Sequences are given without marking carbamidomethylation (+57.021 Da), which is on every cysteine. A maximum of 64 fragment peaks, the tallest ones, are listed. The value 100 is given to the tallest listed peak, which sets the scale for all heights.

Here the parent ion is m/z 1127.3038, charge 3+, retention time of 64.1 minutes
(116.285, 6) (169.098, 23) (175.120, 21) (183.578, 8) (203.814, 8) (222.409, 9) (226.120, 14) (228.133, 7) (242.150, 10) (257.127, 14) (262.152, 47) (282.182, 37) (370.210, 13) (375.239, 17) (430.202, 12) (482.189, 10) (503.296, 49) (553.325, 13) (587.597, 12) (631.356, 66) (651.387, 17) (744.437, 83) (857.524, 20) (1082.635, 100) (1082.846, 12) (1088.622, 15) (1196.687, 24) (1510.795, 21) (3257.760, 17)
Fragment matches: 175.120 is y1 | 262.152 is y2 | 375.239 is y3 | 503.296 is y4 | 631.356 is y5 | 744.437 is y6 | 857.524 is y7 | 1082.635 is y9 | 1196.687 is y10 | 1510.795 is y13 | 228.133 is b2 | 1088.622 is b10-17 | 169.098 is internal PA | 226.120 is internal PQ | 242.150 is internal IQ | 257.127 is internal QQ | 282.182 is internal PAL | 370.210 is internal IQQ | 651.387 is internal PALLQQ
Likeliest peptide: QVIQQNPALLPALLQQLGQENPQLLQQISR with an M+1 precursor
Reliability: high, 85%
Also possible: something else - very low, 15%
Theoretical neutral mass: 3377.8783 Da | Share of listed intensity explained: 85% | Cleavages seen: 11 of 29 | Protein's organism: Homo sapiens | Neutral mass: 3378.890 Da (M+1 peak) | Stretches of unproven order: Q1-V2, I3-L17, G18-E20, P22-Q23

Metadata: The material is from Homo sapiens. Protein cleavage by trypsin. Fragmented by HCD.